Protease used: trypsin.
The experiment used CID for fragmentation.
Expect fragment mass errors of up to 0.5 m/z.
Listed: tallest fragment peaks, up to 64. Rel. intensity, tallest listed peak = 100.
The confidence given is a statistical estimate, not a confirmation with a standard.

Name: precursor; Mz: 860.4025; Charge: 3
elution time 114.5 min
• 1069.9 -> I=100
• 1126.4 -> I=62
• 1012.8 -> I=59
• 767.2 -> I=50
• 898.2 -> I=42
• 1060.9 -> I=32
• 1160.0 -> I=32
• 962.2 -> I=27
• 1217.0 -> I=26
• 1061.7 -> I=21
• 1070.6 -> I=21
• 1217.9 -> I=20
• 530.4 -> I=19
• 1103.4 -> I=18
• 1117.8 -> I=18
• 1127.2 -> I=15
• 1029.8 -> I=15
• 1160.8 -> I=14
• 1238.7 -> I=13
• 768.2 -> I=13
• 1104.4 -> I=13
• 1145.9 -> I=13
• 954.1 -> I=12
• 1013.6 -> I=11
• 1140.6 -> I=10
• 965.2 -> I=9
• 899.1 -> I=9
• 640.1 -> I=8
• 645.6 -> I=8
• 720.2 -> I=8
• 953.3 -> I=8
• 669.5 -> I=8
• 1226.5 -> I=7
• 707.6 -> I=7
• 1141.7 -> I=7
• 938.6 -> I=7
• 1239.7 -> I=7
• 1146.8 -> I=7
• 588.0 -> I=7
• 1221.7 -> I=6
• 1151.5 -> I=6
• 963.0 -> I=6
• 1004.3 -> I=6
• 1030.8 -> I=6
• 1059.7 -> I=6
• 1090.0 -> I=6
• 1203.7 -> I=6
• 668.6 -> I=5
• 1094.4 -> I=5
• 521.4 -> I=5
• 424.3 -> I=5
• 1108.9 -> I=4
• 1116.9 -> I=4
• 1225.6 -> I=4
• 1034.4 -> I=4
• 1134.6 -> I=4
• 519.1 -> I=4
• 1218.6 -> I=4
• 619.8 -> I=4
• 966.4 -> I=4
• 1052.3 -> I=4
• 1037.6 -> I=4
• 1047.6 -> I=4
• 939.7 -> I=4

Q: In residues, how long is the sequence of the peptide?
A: A total of 22 residues.

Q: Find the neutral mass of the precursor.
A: (m/z − 1.00728) × 3 = 2578.186 Da.

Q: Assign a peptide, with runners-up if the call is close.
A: GTGLLNTQFDGWDDYRGEIEHR [0.99]

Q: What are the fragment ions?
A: 1069.9 y(17)^2+ or b(19)^2+, 1126.4 y(18)^2+, 1012.8 y(16)^2+, 767.2 y(12)^2+, 898.2 y(14)^2+, 962.2 y(15)^2+, 530.4 y(8)^2+, 645.6 y(10)^2+ or b(12)^2+, 1059.7 y(8), 1134.6 b(20)^2+, 1047.6 b(10)

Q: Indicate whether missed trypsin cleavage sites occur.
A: 1 left uncut: after R16.

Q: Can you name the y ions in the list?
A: y8, y12, y14, y15, y16 and y18.

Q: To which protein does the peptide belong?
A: Large ribosomal subunit assembly factor BipA (bipA, A0A150WCS3, Bdellovibrio bacteriovorus), residues 463 to 484.